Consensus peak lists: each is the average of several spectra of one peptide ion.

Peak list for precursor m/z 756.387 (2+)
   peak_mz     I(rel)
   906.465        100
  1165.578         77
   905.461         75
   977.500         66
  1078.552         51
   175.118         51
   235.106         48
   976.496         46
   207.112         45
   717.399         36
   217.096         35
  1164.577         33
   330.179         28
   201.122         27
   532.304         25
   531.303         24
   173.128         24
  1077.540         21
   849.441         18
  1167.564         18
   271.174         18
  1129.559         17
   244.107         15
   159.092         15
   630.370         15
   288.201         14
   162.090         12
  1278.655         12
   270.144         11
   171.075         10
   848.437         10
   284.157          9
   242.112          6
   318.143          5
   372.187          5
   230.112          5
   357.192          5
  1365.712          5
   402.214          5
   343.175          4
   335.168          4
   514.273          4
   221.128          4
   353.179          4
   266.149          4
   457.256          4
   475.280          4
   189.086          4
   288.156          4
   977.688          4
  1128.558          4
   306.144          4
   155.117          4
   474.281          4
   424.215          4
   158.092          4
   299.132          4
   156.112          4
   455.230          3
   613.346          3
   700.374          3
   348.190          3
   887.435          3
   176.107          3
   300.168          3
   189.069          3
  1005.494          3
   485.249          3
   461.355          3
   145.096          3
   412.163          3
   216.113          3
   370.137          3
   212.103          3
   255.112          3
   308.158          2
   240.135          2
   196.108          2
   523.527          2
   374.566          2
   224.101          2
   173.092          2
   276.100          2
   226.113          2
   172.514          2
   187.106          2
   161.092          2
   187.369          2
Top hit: FSLSTAGMSVGWIR - 99%
Mods: none
Monoisotopic mass: 1510.7602 Da
Peaks accounted for: 905.461 y8; 175.118 y1; 235.106 b2; 976.496 y9; 207.112 a2; 717.399 y6; 217.096 b2-18; 1164.577 y11; 330.179 b3-18; 201.122 SL internal; 531.303 y4; 173.128 SL-28 internal; 1077.540 y10; 271.174 y2-17; 244.107 GW internal; 159.092 imm(W); 630.370 y5; 288.201 y2; 270.144 SLS-18 internal; 171.075 ST-18 internal; 848.437 y7; 318.143 MSV internal; 230.112 TAG internal; 357.192 GWI internal; 343.175 VGW internal; 514.273 y4-17; 457.256 y3-17; 189.086 ST internal; 288.156 SLS internal; 474.281 y3; 158.092 y1-17; 613.346 y5-17; 700.374 y6-17; 348.190 b3; 300.168 WI internal; 189.069 GM internal; 145.096 TA-28 internal; 216.113 GW-28 internal; 212.103 TAG-18 internal; 173.092 TA internal; 276.100 GMS internal; 187.106 SV internal; 161.092 ST-28 internal

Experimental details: Precursor fragmentation: HCD.